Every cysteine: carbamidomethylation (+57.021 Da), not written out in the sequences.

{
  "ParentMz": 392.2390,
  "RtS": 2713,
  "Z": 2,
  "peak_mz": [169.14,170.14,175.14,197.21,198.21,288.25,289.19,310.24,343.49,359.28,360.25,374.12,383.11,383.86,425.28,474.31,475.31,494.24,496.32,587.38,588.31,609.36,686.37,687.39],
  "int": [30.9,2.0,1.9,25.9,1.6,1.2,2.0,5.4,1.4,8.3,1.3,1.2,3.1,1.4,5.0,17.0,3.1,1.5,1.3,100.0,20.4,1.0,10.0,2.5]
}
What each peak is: y_1 +R 175.14, y_2 +I 288.25, y_3 +A 359.28, y_4 +D 474.31, y_5 +L 587.38, y_6 +V 686.37, b_2 +PV 197.21, b_3 +L 310.24, b_4 +D 425.28, b_5 +A 496.32, b_6 +I 609.36, a_2 169.14, precursor-H2O++ 383.11, y_3 isotope 360.25, y_4 isotope 475.31, y_5 isotope 588.31, y_6 isotope 687.39
Likeliest peptide: PVLDAIR (confidence 99%)
Chemical formula: C35H62N10O10 | Mass error: -2.0 ppm | Explained intensity: 96% | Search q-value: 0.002 | Measured neutral mass: 782.463 Da | Specificity: one end was not made by the enzyme | Residues the ladder does not order: none

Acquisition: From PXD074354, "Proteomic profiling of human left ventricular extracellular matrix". The sample material stems from Homo sapiens. Conditions of this sample: material: decellularized left ventricular extracellular matrix (pooled). The digest was prepared with trypsin. Acquired on LTQ Orbitrap with CID. MS2 resolution: low (0.5 m/z tolerance).